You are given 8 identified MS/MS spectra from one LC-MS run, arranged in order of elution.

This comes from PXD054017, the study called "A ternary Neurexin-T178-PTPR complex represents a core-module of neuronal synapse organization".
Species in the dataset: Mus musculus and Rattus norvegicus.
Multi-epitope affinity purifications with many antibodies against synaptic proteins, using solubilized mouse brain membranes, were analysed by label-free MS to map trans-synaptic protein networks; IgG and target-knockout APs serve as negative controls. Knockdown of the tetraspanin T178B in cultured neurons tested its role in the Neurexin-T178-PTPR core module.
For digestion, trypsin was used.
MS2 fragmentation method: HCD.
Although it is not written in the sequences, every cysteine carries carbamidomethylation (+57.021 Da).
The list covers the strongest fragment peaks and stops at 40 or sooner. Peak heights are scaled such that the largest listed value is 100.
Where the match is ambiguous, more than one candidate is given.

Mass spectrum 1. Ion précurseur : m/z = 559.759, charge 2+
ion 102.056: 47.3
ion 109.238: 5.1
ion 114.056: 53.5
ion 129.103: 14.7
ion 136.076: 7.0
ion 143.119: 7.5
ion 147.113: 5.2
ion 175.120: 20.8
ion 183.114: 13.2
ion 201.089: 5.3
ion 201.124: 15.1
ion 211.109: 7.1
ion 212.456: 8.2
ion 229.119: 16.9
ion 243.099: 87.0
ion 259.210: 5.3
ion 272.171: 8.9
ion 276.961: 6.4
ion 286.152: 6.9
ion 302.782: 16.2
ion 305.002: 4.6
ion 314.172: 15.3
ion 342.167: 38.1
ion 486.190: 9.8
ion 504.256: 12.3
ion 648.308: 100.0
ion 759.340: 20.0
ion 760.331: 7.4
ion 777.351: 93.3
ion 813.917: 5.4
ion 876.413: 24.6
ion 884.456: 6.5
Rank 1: (ac)-AEVESGSNQR [0.99]
Formula: C43H71N15O20 | From protein: Protein IMPACT (Impact, Q5GFD9) | Location: 2-11 | Taxon: Rattus norvegicus
Fragment matches: 648.308 = y6; 777.351 = y7; 243.099 = b2; 114.056 = b1; 102.056 = immonium E; 342.167 = b3; 876.413 = y8; 175.120 = y1; 759.340 = y7-18; 229.119 = internal EV; 314.172 = a3; 201.124 = internal EV-28; 504.256 = y4; 760.331 = y7-17; 211.109 = internal EV-18; 286.152 = y2-17

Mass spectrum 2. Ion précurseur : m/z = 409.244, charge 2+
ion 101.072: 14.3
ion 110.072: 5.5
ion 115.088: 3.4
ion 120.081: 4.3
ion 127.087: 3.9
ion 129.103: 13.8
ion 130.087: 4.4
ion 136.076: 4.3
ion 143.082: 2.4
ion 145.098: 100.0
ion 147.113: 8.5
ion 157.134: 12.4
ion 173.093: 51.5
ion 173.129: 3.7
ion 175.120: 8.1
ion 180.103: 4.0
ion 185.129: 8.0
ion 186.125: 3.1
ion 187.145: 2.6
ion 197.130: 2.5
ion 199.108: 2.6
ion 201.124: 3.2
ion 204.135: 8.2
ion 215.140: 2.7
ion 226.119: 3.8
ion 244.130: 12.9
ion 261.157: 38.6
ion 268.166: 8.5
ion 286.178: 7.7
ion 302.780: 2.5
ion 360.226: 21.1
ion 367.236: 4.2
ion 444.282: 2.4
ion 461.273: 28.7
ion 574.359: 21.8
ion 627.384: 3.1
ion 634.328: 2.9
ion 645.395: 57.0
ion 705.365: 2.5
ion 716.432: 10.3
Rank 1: TAALTVGGK [0.99]
Formula: C35H64N10O12
Fragment matches: 145.098 = a2; 645.395 = y7; 173.093 = b2; 261.157 = y3; 461.273 = y5; 574.359 = y6; 360.226 = y4; 129.103 = y1-18; 244.130 = b3; 157.134 = internal AL-28; 716.432 = y8; 147.113 = y1; 268.166 = internal ALT-18; 204.135 = y2; 185.129 = internal AL; 286.178 = internal ALT; 130.087 = y1-17; 226.119 = b3-18; 173.129 = internal TV-28; 115.088 = internal AA-28; 201.124 = internal TV; 186.125 = y2-18; 627.384 = y7-18; 215.140 = internal LT; 187.145 = internal LT-28; 197.130 = internal LT-18; 143.082 = internal AA

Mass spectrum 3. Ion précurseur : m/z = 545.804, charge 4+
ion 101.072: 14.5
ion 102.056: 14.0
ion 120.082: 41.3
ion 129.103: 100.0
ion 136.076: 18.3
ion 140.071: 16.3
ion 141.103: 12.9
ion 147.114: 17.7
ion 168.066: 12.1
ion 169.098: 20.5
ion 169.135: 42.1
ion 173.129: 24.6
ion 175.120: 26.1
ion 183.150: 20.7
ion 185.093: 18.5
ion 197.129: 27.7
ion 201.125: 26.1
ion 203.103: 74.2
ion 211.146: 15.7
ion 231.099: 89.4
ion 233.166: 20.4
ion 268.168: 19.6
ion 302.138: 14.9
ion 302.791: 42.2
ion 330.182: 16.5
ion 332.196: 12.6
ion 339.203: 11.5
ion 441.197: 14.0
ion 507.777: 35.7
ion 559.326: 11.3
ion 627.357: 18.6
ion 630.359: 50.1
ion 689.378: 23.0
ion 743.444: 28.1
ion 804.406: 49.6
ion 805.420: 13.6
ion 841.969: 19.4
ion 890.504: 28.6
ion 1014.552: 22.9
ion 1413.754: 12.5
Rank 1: TEAPVAAKPLTSPLDDAEVKK [0.90]
Formula: C96H162N24O33 | From protein: Vesicle-associated membrane protein-associated protein B (Vapb, Q9Z269) | Location: 148-168 | Taxon: Rattus norvegicus
Fragment matches: 129.103 = y1-18; 231.099 = b2; 203.103 = a2; 804.406 = y7; 507.777 = y9^2; 689.378 = y6; 1014.552 = y9; 268.168 = internal APV; 841.969 = y16^2; 147.114 = y1; 302.138 = b3; 441.197 = internal PLDD; 102.056 = immonium E; 339.203 = internal APVA

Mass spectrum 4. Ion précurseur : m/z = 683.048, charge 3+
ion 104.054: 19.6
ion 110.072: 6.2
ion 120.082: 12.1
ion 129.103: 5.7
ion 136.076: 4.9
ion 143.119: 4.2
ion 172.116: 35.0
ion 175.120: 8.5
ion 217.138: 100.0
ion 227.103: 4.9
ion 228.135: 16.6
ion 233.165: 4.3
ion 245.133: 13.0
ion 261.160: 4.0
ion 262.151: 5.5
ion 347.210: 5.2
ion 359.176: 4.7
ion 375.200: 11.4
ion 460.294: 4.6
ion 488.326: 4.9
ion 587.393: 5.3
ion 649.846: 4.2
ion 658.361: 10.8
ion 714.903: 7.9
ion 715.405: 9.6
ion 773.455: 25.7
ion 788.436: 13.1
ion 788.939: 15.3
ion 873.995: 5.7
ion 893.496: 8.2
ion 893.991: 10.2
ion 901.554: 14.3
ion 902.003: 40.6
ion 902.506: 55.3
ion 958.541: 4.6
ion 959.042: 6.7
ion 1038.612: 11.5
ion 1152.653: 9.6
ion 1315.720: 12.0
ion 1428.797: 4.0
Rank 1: MIGGLFIYNHKGEVLISR [0.99]
Formula: C94H151N25O24S
Fragment matches: 217.138 = a2; 902.506 = y16^2+i; 902.003 = y16^2; 773.455 = y7; 104.054 = immonium M; 228.135 = internal IGG; 788.939 = y13^2+i; 901.554 = y8; 788.436 = y13^2; 245.133 = b2; 120.082 = immonium F; 1315.720 = y11; 1038.612 = y9; 658.361 = y11^2; 893.991 = b16^2+i; 715.405 = y12^2+i; 1152.653 = y10; 175.120 = y1; 893.496 = b16^2; 714.903 = y12^2; 959.042 = y17^2+i; 110.072 = immonium H; 262.151 = y2; 587.393 = y5; 488.326 = y4; 136.076 = immonium Y; 359.176 = b4; 958.541 = y17^2; 233.165 = internal LF-28; 649.846 = y11-17^2; 1428.797 = y12; 261.160 = internal LF

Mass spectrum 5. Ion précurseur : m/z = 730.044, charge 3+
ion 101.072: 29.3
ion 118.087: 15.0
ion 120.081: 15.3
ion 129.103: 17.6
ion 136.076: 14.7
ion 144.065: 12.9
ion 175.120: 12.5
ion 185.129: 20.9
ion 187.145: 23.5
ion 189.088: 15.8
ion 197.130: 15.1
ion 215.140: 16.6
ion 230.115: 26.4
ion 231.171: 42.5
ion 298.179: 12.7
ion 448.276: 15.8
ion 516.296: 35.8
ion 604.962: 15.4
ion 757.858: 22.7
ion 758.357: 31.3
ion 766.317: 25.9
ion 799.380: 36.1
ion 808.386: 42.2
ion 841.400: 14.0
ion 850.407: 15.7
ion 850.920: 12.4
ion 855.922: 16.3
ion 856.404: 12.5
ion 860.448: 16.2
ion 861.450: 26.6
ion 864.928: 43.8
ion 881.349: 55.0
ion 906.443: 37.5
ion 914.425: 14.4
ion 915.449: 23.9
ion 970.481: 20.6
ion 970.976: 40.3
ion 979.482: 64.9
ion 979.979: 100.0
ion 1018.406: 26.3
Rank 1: TMDRFDDHKGPTITLTQIV [0.99]
Formula: C95H154N26O31S
Fragment matches: 979.979 = b17^2+i; 979.482 = b17^2; 881.349 = b7; 864.928 = b15^2; 231.171 = y2; 808.386 = b14^2; 970.976 = b17-17^2; 906.443 = b16-18^2; 799.380 = b14-18^2; 758.357 = b13^2+i; 101.072 = immonium Q; 230.115 = internal TQ; 1018.406 = b8; 766.317 = b6; 915.449 = b16^2; 187.145 = internal TI-28; 757.858 = b13^2; 970.481 = b17-18^2; 215.140 = internal TI; 855.922 = b15-18^2; 120.081 = immonium F; 197.130 = internal TI-18; 118.087 = y1; 856.404 = b15-17^2

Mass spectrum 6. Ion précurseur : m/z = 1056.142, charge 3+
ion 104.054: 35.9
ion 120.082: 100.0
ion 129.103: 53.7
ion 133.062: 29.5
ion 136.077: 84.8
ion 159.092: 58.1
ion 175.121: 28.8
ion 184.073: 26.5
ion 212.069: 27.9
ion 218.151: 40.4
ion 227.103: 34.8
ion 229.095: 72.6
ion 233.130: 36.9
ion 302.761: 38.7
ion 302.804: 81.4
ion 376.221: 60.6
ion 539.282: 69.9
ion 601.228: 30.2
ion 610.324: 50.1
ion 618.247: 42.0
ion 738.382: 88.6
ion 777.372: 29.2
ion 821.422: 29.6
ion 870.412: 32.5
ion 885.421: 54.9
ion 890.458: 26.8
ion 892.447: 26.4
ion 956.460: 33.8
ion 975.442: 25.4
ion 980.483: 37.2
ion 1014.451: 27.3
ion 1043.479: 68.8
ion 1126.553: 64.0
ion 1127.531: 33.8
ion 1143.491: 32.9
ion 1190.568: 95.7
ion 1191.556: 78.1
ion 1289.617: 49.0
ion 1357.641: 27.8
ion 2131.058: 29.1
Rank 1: NNPEYSSFFGVMGASSAMVFSAM(ox)GAAYGTAK [0.90]
Formula: C139H204N34O45S3
Fragment matches: 120.082 = immonium F; 1190.568 = y12; 738.382 = y8; 136.077 = immonium Y; 229.095 = b2; 539.282 = y5; 1043.479 = y11; 1126.553 = y12-64; 376.221 = y4; 885.421 = y9; 129.103 = y1-18; 610.324 = y6; 1289.617 = y13; 618.247 = b5; 218.151 = y2; 104.054 = immonium M; 227.103 = internal PE; 956.460 = y10; 1143.491 = b10; 601.228 = b5-17; 821.422 = y9-64; 212.069 = b2-17

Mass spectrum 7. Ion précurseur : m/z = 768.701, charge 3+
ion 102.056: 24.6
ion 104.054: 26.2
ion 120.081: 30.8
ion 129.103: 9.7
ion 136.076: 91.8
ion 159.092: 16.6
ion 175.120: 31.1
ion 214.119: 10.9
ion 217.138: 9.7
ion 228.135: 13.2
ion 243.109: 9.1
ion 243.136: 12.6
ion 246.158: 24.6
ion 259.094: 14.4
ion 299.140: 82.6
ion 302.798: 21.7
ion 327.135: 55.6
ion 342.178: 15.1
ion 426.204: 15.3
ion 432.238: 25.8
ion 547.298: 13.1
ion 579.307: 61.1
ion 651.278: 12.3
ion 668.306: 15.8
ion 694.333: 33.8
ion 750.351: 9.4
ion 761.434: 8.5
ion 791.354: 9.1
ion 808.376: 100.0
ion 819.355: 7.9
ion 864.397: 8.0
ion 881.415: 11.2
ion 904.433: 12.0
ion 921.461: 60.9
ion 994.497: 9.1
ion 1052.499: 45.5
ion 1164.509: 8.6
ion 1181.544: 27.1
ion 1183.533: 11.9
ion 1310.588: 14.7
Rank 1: YYVAGNVNLEEMLNDFWAR [0.99]
Formula: C105H150N26O31S
Fragment matches: 808.376 = y6; 136.076 = immonium Y; 299.140 = a2; 579.307 = y4; 921.461 = y7; 327.135 = b2; 1052.499 = y8; 694.333 = y5; 175.120 = y1; 120.081 = immonium F; 1181.544 = y9; 104.054 = immonium M; 432.238 = y3; 246.158 = y2; 102.056 = immonium E; 159.092 = immonium W; 668.306 = b6; 426.204 = b3; 342.178 = internal VAGN; 1310.588 = y10; 259.094 = internal EE; 228.135 = internal NL; 243.136 = internal LE; 651.278 = b6-17; 904.433 = y15^2; 881.415 = b8; 214.119 = internal NV; 750.351 = b7-17; 791.354 = y6-17; 243.109 = internal AGN; 994.497 = b9; 1164.509 = y9-17; 864.397 = b8-17

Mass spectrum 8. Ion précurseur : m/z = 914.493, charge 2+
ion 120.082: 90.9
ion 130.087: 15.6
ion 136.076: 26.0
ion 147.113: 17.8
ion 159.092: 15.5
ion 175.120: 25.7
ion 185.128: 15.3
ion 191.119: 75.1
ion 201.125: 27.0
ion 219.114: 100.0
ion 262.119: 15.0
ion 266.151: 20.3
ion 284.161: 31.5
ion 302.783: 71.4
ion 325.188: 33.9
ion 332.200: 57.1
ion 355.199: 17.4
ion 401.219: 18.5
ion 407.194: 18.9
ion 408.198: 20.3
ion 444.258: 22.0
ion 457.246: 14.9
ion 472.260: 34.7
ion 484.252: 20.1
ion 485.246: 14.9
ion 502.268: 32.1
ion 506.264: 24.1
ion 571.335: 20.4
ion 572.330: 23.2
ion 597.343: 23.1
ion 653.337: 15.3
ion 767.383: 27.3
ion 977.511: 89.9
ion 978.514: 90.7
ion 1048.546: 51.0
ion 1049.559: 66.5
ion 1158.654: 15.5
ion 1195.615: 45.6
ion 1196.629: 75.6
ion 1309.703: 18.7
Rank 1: AFLSTLFAPLNFVMEK [0.99]
Formula: C88H134N18O22S
Fragment matches: 219.114 = b2; 120.082 = immonium F; 978.514 = y8+i; 977.511 = y8; 191.119 = a2; 332.200 = b3; 1048.546 = y9; 1195.615 = y10; 325.188 = internal PLN; 502.268 = b5-18; 767.383 = y6; 201.125 = internal LS; 506.264 = y4; 407.194 = y3; 401.219 = b4-18; 147.113 = y1; 130.087 = y1-17; 653.337 = y5; 262.119 = internal NF